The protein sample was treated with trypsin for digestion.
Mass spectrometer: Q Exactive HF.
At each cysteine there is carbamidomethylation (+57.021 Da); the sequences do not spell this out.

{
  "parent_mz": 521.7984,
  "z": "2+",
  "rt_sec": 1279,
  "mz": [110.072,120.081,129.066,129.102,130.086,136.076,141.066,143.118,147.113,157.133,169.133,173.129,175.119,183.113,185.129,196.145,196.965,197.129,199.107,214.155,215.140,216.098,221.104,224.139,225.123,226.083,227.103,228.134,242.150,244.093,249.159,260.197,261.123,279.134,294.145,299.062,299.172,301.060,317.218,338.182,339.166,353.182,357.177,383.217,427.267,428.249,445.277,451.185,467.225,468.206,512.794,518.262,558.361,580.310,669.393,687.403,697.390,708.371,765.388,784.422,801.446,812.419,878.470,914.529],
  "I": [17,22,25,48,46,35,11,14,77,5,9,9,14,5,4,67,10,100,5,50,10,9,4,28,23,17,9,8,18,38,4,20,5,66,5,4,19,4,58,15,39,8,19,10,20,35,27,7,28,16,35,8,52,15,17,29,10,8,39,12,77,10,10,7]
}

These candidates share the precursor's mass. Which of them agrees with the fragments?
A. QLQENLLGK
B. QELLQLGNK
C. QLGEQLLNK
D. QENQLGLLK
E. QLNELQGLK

Result: E, QLNELQGLK. Matched b and y ion counts: 5 for A, 2 for B, 5 for C, 3 for D and 9 for E.

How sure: confident
Fragment annotation: y_1 147.113, y_2 260.197, y_3 317.218, y_4 445.277, y_5 558.361, y_6 687.403, y_7 801.446, y_8 914.529, b_2 242.150, y_1-H2O 129.102, y_1-NH3 130.086, y_4-H2O 427.267, y_4-NH3 428.249, y_6-H2O 669.393, y_7-NH3 784.422, b_2-H2O 224.139, b_2-NH3 225.123, b_3-H2O 338.182, b_3-NH3 339.166, b_4-H2O 467.225, b_4-NH3 468.206, b_5-H2O 580.310, b_6-H2O 708.371, b_7-H2O 765.388, b_8-H2O 878.470, a_2 214.155, p-H2O 2+ 512.794, internal NE-CO 216.098, internal NE-H2O 226.083, internal LN 228.134, internal NE 244.093, internal LQG 299.172, internal LNE 357.177